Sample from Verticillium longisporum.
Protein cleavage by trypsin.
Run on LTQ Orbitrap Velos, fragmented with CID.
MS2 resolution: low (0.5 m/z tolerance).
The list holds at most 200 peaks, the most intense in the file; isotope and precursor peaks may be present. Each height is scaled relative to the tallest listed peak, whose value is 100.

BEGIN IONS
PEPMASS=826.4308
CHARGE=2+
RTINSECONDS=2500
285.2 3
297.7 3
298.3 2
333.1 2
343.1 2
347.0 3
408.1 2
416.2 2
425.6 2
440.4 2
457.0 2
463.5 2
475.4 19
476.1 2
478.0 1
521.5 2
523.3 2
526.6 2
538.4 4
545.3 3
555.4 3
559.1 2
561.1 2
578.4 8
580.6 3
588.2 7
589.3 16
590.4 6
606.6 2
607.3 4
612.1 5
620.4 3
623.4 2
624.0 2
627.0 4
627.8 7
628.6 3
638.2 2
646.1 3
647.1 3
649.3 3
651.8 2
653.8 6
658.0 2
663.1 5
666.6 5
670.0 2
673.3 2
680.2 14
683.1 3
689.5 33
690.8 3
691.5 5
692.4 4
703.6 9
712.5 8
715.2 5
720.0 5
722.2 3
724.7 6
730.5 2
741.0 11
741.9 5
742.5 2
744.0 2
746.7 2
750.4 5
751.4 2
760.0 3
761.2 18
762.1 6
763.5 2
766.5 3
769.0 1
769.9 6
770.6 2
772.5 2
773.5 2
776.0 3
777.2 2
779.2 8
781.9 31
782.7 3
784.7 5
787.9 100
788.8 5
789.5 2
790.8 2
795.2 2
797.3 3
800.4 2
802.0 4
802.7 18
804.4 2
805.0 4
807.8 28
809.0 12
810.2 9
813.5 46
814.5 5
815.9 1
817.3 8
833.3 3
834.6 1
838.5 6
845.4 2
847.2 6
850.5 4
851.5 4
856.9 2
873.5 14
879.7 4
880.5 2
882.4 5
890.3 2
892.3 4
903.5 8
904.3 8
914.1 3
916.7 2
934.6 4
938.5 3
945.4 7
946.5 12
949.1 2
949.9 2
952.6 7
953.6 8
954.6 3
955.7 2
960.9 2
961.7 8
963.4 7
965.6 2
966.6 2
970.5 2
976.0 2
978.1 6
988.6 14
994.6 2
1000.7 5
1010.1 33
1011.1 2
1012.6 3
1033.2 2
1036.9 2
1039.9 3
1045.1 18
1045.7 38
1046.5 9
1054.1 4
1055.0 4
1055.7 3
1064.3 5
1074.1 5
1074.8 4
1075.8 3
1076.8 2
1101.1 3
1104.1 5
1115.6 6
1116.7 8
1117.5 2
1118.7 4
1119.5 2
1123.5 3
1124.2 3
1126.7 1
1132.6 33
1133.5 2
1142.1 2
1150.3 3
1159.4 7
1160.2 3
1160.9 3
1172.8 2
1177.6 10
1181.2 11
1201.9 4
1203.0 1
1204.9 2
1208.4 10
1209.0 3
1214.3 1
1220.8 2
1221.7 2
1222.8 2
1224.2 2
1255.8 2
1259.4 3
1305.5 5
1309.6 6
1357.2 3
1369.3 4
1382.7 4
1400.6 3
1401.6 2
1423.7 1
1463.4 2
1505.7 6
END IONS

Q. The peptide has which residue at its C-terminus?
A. Lysine (K).

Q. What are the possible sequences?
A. VENTYGDAITIQLSK
Posterior probability: 0.99
Alternative assignments: none

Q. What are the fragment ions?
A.
  343.1 b3
  475.4 y4
  589.3 b5-18
  607.3 b5
  689.5 y6
  703.6 y13-18^2
  761.2 b7-18
  762.1 b7-18 M+1
  802.7 y7
  833.3 b8-17
  850.5 b8
  873.5 y8
  946.5 b9-17
  963.4 b9
  988.6 y9
  1045.7 y10
  1177.6 b11
  1505.7 b14

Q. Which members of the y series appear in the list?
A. y4, y6, y7, y8, y9 and y10.

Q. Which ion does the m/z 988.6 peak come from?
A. m/z 988.6 = y9; the last 9 residues (DAITIQLSK), charge 1+.

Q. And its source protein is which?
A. pectate lyase (BN1708_010179, A0A0G4KP39), residues 157 to 171; number of other genes with the same peptide: 1.